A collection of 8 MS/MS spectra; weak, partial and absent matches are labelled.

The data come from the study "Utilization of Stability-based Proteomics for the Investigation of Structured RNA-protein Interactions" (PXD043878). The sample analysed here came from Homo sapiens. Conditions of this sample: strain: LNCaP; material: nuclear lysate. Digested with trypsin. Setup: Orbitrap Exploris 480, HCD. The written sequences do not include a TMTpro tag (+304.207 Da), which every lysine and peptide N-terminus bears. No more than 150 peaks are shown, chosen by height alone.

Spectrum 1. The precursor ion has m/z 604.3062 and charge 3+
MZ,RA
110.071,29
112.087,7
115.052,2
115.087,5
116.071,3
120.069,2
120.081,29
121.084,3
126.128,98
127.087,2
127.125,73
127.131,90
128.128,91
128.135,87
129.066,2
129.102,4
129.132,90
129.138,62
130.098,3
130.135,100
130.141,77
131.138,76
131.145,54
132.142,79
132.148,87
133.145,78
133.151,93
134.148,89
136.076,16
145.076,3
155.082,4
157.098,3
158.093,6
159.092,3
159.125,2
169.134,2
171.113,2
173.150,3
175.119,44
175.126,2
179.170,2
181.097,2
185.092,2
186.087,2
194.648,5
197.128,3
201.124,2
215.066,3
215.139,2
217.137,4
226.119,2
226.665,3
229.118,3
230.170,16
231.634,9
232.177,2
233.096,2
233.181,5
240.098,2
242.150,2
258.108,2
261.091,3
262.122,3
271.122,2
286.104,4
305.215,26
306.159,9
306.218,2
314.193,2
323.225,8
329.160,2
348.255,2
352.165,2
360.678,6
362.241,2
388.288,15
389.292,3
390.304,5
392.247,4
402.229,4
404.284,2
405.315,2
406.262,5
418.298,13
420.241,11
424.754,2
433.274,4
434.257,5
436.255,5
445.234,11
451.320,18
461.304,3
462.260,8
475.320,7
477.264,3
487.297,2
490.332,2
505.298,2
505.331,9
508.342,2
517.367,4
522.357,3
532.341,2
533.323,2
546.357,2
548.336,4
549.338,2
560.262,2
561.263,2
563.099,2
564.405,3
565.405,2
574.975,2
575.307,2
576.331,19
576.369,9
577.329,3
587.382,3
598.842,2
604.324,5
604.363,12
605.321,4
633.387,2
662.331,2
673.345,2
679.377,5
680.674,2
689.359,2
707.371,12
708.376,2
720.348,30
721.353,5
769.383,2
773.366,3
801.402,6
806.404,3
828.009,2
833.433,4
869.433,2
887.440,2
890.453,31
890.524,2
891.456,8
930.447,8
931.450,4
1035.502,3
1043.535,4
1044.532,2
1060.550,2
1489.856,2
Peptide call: LGMQEDLEEMRR
Estimated confidence: 0.98
PTMs: only the fixed ones | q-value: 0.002
Matched peaks: reporter ion = 130.135, reporter ion = 126.128, reporter ion = 133.151, reporter ion = 128.128, reporter ion = 127.131, reporter ion = 129.132, reporter ion = 134.148, reporter ion = 128.135, reporter ion = 132.148, reporter ion = 132.142, reporter ion = 133.145, reporter ion = 130.141, reporter ion = 131.138, reporter ion = 127.125, reporter ion = 129.138, reporter ion = 131.145, y1 = 175.119, y5 = 720.348, whole tag = 305.215, b1 = 418.298, y3-17 = 445.234, y3^2 = 231.634, y3 = 462.260, y7-18 = 930.447, b2 = 475.320, Imm-R-17 = 112.087, y1-17 = 158.093, y5^2 = 360.678, y5 13C = 721.353, a1 = 390.304, y6 = 833.433, y7-18 13C = 931.450, y5-17^2 = 352.165, whole tag 13C = 306.218, y2-17 = 314.193

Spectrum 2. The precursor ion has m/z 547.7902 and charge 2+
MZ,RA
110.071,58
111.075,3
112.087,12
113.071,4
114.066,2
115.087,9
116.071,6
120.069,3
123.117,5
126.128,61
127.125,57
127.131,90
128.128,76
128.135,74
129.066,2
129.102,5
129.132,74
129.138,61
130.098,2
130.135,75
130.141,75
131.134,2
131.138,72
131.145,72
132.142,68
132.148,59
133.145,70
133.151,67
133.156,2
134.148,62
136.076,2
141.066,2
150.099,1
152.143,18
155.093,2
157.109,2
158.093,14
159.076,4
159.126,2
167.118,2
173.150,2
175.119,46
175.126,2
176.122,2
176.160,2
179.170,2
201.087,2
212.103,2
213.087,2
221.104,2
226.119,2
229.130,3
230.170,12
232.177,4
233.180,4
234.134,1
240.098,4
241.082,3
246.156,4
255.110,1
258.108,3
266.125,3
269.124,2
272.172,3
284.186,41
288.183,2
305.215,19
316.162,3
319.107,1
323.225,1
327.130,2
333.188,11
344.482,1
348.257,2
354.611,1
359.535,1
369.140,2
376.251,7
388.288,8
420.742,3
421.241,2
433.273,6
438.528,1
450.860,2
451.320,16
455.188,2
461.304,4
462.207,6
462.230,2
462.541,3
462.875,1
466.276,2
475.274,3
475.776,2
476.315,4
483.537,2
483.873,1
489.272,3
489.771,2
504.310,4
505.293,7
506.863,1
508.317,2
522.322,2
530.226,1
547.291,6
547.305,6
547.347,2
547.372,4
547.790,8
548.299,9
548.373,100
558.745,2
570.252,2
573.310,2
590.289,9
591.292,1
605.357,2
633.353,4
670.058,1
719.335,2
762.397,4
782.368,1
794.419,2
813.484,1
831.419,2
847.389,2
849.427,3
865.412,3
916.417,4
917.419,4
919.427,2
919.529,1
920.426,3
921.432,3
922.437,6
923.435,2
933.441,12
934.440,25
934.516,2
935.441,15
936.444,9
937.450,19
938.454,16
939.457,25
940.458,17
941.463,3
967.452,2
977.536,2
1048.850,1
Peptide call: AEQESAR
Estimated confidence: 0.99
PTMs: only the fixed ones | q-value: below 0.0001
Matched peaks: reporter ion = 127.131, reporter ion = 128.128, reporter ion = 130.135, reporter ion = 130.141, reporter ion = 128.135, reporter ion = 129.132, reporter ion = 131.145, reporter ion = 131.138, reporter ion = 133.145, reporter ion = 132.142, reporter ion = 133.151, reporter ion = 134.148, reporter ion = 129.138, reporter ion = 126.128, reporter ion = 132.148, reporter ion = 127.125, y1 = 175.119, whole tag = 305.215, y1-17 = 158.093, Imm-R-17 = 112.087, y3 = 333.188, y5 = 590.289, precursor^2 = 547.790, b2 = 505.293, b1 = 376.251, y2 = 246.156, b4 = 762.397, b3 = 633.353, b5 = 849.427, y3-17 = 316.162, y2-17 = 229.130, y1-18 = 157.109, reporter ion = 131.134, reporter ion = 133.156, a1 = 348.257, y1 13C = 176.122, y6 = 719.335, y4 = 462.230, a3 = 605.357, b5-18 = 831.419, y5 13C = 591.292

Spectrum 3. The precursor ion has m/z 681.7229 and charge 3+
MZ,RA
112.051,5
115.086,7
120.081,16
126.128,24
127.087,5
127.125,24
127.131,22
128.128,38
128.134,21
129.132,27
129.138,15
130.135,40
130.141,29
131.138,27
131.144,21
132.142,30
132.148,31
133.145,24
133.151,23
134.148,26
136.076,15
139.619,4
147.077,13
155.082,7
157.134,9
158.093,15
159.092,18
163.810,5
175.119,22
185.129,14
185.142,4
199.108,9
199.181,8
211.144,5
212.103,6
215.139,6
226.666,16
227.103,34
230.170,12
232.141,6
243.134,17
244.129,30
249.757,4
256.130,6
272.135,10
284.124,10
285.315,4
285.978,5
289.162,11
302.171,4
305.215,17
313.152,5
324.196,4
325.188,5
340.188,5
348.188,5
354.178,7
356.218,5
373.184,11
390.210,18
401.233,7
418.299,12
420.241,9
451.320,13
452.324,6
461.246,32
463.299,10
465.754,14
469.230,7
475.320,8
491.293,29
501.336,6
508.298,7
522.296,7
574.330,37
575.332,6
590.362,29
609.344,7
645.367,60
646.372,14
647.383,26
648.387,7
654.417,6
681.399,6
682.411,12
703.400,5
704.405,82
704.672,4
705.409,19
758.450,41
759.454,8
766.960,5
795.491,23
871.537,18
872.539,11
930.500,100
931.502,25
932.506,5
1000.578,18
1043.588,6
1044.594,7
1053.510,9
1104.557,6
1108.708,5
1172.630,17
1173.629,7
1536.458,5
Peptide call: WVGGPEIELIAIATGGR
Estimated confidence: 0.99
PTMs: only the fixed ones | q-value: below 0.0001
Matched peaks: b6 = 930.500, b4 = 704.405, y7 = 645.367, y8 = 758.450, reporter ion = 130.135, reporter ion = 128.128, y6 = 574.330, int. PE = 227.103, y5 = 461.246, reporter ion = 132.148, reporter ion = 132.142, b1 = 491.293, b2 = 590.362, reporter ion = 130.141, reporter ion = 129.132, reporter ion = 131.138, reporter ion = 134.148, b3 = 647.383, b6 13C = 931.502, reporter ion = 133.145, reporter ion = 126.128, reporter ion = 127.125, reporter ion = 133.151, y1 = 175.119, reporter ion = 127.131, reporter ion = 131.144, reporter ion = 128.134, b4 13C = 705.409, y4 = 390.210, Imm-W = 159.092, y9 = 871.537, y10 = 1000.578, b8 = 1172.630, whole tag = 305.215, int. EI = 243.134, reporter ion = 129.138, y1-17 = 158.093, int. IA = 185.129, y7 13C = 646.372, y4-17 = 373.184, y9 13C = 872.539, y3 = 289.162, a1 = 463.299, y3-17 = 272.135, int. GPE = 284.124, int. IA-28 = 157.134, int. PE-28 = 199.108, y8 13C = 759.454, b7 13C = 1044.594, int. GP = 155.082, b3 13C = 648.387, int. PEIE = 469.230, b8 13C = 1173.629, int. EI-28 = 215.139, b7 = 1043.588, y6 13C = 575.332, y2 = 232.141, int. GGP = 212.103, b6 13C2 = 932.506, int. GP-28 = 127.087, int. IEL = 356.218, int. PEI = 340.188

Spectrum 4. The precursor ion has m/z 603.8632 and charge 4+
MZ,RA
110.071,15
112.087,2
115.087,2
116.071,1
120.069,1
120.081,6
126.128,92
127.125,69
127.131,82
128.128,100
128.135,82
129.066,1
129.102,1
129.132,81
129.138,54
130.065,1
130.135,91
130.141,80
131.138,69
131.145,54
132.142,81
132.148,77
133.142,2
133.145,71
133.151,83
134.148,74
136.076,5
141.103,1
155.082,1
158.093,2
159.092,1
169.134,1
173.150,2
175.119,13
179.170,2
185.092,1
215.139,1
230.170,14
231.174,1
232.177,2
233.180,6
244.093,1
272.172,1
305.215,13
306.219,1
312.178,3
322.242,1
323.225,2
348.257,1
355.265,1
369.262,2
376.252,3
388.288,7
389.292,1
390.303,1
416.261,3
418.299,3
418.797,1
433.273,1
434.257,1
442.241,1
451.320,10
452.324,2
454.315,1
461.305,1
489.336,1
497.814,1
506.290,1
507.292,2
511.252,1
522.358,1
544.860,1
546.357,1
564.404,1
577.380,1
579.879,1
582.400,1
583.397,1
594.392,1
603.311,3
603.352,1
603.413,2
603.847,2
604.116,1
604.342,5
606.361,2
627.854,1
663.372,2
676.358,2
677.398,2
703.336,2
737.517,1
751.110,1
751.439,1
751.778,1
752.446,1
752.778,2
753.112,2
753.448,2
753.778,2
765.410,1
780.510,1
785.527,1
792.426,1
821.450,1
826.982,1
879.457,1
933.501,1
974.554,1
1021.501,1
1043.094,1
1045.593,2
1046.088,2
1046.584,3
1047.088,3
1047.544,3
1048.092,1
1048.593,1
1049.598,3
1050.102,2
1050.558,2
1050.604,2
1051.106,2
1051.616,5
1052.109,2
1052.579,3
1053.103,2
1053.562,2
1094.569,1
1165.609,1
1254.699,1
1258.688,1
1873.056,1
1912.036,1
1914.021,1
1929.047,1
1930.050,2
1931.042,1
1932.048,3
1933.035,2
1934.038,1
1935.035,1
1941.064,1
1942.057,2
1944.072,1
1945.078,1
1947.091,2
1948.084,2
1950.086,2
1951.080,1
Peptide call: KQEMEAFGKK
Estimated confidence: 0.90
PTMs: only the fixed ones | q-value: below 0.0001
Matched peaks: reporter ion = 128.128, reporter ion = 126.128, reporter ion = 130.135, reporter ion = 133.151, reporter ion = 128.135, reporter ion = 127.131, reporter ion = 129.132, reporter ion = 132.142, reporter ion = 130.141, reporter ion = 132.148, reporter ion = 134.148, reporter ion = 133.145, reporter ion = 127.125, reporter ion = 131.138, reporter ion = 131.145, reporter ion = 129.138, whole tag = 305.215, y1 = 451.320, Imm-F = 120.081, y1 13C = 452.324, reporter ion = 133.142, b6^2 = 663.372, b1^2 = 369.262, b3^2 = 497.814, whole tag 13C = 306.219, y5^2 = 579.879, b5 = 1254.699, b1 = 737.517, b8^2 = 765.410, b5^2 = 627.854

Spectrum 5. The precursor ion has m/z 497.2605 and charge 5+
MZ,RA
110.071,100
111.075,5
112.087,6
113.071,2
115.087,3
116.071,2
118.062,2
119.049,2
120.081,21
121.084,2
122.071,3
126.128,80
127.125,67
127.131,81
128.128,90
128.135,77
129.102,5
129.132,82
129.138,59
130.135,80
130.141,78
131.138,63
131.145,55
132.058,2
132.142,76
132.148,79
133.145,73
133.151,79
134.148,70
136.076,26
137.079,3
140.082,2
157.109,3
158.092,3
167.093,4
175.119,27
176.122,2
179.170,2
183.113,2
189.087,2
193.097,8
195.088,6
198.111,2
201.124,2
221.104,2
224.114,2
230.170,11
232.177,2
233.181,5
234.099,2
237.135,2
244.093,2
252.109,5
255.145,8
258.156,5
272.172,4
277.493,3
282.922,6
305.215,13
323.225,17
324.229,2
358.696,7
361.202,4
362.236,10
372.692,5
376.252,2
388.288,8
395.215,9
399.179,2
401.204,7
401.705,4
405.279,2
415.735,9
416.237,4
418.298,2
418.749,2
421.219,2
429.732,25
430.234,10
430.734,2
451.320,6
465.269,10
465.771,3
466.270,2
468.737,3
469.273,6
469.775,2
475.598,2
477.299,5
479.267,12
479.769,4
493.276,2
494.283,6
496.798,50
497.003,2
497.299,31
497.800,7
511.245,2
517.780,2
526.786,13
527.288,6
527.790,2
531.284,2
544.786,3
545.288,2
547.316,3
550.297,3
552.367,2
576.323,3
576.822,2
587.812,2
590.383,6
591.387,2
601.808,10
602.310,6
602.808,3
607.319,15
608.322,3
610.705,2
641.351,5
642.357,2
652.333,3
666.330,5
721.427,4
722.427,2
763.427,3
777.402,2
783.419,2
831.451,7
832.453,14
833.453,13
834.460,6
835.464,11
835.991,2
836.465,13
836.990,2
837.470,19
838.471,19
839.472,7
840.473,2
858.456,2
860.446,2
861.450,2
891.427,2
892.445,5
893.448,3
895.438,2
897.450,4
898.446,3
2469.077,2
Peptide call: MREHVMNEVDTNKDR
Estimated confidence: 0.99
PTMs: only the fixed ones | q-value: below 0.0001
Matched peaks: Imm-H = 110.071, reporter ion = 128.128, reporter ion = 129.132, reporter ion = 127.131, reporter ion = 130.135, reporter ion = 126.128, reporter ion = 132.148, reporter ion = 133.151, reporter ion = 130.141, reporter ion = 128.135, reporter ion = 132.142, reporter ion = 133.145, reporter ion = 134.148, reporter ion = 127.125, reporter ion = 131.138, reporter ion = 129.138, reporter ion = 131.145, y1 = 175.119, b4^2 = 429.732, whole tag = 305.215, y6^2 = 526.786, b5^2 = 479.267, b7^2 = 601.808, b4^2 13C = 430.234, y5^2 = 469.273, Imm-R-17 = 112.087, y6^2 13C = 527.288, b7^2 13C = 602.310, Imm-H 13C = 111.075, b8^2 = 666.330, b5^2 13C = 479.769, b3^2 = 361.202, y7^2 = 576.323, y1-17 = 158.092, int. DTNK = 763.427, b6^2 = 544.786, b7^2 13C2 = 602.808, y1-18 = 157.109, y7^2 13C = 576.822, b4 = 858.456, y1 13C = 176.122, y6-18^2 = 517.780, y5^2 13C = 469.775, y4^2 = 418.749, b6^2 13C = 545.288, y6^2 13C2 = 527.790, b4-17^2 = 421.219, b4^2 13C2 = 430.734

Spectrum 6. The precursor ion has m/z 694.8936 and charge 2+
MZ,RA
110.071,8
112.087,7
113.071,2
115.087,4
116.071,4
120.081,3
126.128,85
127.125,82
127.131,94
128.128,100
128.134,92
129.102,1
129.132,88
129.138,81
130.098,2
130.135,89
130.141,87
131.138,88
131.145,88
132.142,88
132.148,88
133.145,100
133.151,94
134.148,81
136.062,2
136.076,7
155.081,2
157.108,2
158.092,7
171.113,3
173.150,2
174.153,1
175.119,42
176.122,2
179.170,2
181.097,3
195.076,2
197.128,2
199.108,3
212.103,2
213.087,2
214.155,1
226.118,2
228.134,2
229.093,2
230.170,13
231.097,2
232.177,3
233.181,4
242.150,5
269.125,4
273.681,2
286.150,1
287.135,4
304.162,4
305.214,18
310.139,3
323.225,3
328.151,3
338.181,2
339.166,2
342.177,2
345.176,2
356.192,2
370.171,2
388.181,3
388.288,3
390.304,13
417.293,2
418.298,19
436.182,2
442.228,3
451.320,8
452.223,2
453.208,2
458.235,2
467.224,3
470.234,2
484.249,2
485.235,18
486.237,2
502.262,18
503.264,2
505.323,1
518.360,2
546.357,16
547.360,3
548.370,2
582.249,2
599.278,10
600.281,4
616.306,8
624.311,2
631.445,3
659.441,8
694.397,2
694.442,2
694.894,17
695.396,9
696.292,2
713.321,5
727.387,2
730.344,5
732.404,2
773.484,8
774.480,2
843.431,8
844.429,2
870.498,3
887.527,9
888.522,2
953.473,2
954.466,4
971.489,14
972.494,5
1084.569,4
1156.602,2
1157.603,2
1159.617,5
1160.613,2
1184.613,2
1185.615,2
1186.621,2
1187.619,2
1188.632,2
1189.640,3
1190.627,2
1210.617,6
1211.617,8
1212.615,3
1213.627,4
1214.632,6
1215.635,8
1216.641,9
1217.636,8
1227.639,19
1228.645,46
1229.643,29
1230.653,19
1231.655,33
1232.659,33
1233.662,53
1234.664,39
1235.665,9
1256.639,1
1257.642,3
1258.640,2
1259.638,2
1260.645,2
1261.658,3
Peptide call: IQLNNPTER
Estimated confidence: 0.99
PTMs: only the fixed ones | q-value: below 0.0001
Matched peaks: reporter ion = 133.145, reporter ion = 128.128, reporter ion = 133.151, reporter ion = 127.131, reporter ion = 128.134, reporter ion = 130.135, reporter ion = 129.132, reporter ion = 131.138, reporter ion = 132.142, reporter ion = 132.148, reporter ion = 131.145, reporter ion = 130.141, reporter ion = 126.128, reporter ion = 127.125, reporter ion = 129.138, reporter ion = 134.148, y1 = 175.119, b1 = 418.298, y4 = 502.262, whole tag = 305.214, y4-17 = 485.235, precursor^2 = 694.894, b2 = 546.357, y8 = 971.489, a1 = 390.304, y5-17 = 599.278, precursor^2 13C = 695.396, b5 = 887.527, y7 = 843.431, b3 = 659.441, y5 = 616.306, b4 = 773.484, y1-17 = 158.092, Imm-R-17 = 112.087, y8 13C = 972.494, y6 = 730.344, y6-17 = 713.321, y2 = 304.162, y2-17 = 287.135, y5-17 13C = 600.281, y8-17 = 954.466, int. PTE = 328.151, a3 = 631.445, b2 13C = 547.360, b5-17 = 870.498, int. PTE-18 = 310.139, y3-17 = 388.181, int. QLNN = 470.234, y4-17 13C = 486.237, int. QLN = 356.192, y4-18 = 484.249, y1 13C = 176.122, y1-18 = 157.108, a2 = 518.360, y4 13C = 503.264, y7 13C = 844.429, int. LNN = 342.177, y8-18 = 953.473, y2-18 = 286.150

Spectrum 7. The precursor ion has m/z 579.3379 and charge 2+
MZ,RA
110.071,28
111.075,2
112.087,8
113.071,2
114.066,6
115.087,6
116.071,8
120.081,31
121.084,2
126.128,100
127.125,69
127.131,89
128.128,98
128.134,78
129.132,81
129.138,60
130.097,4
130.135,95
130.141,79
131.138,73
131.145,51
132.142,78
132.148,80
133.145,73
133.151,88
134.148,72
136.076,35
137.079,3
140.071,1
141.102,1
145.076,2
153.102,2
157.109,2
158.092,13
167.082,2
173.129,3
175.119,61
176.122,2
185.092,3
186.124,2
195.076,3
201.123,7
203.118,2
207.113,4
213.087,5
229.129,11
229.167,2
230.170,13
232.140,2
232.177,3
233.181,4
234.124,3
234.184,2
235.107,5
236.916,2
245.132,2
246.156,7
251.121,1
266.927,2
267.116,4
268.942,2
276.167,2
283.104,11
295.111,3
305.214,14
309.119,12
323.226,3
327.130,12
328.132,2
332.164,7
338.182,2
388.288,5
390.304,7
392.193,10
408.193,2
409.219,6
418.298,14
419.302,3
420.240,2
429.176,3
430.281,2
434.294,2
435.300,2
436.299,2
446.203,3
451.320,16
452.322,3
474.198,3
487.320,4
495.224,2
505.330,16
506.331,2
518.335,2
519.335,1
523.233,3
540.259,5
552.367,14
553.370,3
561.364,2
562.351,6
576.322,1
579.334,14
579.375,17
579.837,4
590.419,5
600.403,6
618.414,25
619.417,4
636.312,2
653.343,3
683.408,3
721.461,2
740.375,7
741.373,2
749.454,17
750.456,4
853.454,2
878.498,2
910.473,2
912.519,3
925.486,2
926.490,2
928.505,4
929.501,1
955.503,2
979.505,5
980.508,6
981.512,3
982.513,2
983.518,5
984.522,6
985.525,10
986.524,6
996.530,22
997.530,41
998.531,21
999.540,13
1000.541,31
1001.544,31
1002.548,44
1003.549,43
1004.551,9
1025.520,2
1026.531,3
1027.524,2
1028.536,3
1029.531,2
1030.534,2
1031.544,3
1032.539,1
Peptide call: LSLMYAR
Estimated confidence: 0.99
PTMs: only the fixed ones | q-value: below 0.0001
Matched peaks: reporter ion = 126.128, reporter ion = 128.128, reporter ion = 130.135, reporter ion = 127.131, reporter ion = 133.151, reporter ion = 129.132, reporter ion = 132.148, reporter ion = 130.141, reporter ion = 128.134, reporter ion = 132.142, reporter ion = 133.145, reporter ion = 131.138, reporter ion = 134.148, reporter ion = 127.125, y1 = 175.119, reporter ion = 129.138, reporter ion = 131.145, Imm-Y = 136.076, b3 = 618.414, b4 = 749.454, b2 = 505.330, b1 = 418.298, whole tag = 305.214, precursor^2 = 579.334, y1-17 = 158.092, y2-17 = 229.129, y3-17 = 392.193, Imm-R-17 = 112.087, y6 = 740.375, a1 = 390.304, int. SLM = 332.164, y2 = 246.156, b3-18 = 600.403, y3 = 409.219, y4 = 540.259, a3 = 590.419, precursor^2 13C = 579.837, b3 13C = 619.417, b4 13C = 750.456, b2-18 = 487.320, y4-17 = 523.233, y5 = 653.343, b5 = 912.519, b1 13C = 419.302, Imm-Y 13C = 137.079, y1-18 = 157.109, a4 = 721.461, y1 13C = 176.122, int. SLMY = 495.224, b2 13C = 506.331, y6 13C = 741.373, y5-17 = 636.312, int. LMY = 408.193

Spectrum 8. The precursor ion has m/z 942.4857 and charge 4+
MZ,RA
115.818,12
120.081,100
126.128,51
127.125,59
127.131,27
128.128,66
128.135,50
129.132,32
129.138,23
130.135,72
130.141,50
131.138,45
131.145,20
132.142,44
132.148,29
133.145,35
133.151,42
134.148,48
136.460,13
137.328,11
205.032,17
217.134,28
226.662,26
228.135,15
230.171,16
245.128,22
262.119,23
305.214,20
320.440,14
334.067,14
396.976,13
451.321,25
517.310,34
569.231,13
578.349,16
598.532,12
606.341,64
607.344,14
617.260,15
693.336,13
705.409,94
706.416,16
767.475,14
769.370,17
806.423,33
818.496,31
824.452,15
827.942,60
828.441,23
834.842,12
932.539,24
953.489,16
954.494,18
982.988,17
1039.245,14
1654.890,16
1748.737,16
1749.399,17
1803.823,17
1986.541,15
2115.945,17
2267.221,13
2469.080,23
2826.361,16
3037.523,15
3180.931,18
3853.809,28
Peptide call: DSVVLNFNPFMAFNPDPKSEYNDQLTR
Estimated confidence: 0.60
Close rivals: none of these 0.40
Matched peaks: Imm-F = 120.081, b4 = 705.409, reporter ion = 130.135, reporter ion = 128.128, b3 = 606.341, y11^2 = 827.942, reporter ion = 127.125, reporter ion = 126.128, reporter ion = 130.141, reporter ion = 128.135, reporter ion = 134.148, reporter ion = 131.138, reporter ion = 132.142, reporter ion = 133.151, reporter ion = 133.145, y4 = 517.310, reporter ion = 129.132, b5 = 818.496, reporter ion = 132.148, reporter ion = 127.131, b6 = 932.539, reporter ion = 129.138, y11^2 13C = 828.441, whole tag = 305.214, reporter ion = 131.145, b4 13C = 706.416, y11 = 1654.890, a3 = 578.349, b3 13C = 607.344